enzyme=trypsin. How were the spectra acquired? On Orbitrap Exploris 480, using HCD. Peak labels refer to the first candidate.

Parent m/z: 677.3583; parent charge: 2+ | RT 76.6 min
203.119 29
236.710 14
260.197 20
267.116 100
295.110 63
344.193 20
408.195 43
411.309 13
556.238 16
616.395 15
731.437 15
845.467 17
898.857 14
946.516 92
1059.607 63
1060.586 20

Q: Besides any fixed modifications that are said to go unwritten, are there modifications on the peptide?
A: Yes, modified as follows: oxidation on M1.

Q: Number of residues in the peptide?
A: It contains 12 residues.

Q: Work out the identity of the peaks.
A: y2 = 260.20; y6 = 616.40; y7 = 731.44; y8 = 845.47; y9 = 946.52; y10 = 1059.61; b2 = 295.11; b3 = 408.20; a2 = 267.12

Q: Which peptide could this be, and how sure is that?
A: M[Oxidation]FITNDAATIIK, 99%

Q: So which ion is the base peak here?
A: The peak at m/z 267.116 is assigned to a2, which represents the first 2 residues (MF), charge 1+, minus CO.

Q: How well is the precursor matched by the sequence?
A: m/z calculated: 677.3578. Resulting error: +0.8 ppm.

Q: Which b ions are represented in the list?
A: b2 and b3.

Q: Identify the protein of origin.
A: T-complex protein 1 subunit theta (BV898_00941, A0A1W0XCP4, Hypsibius exemplaris), residues 63 to 74.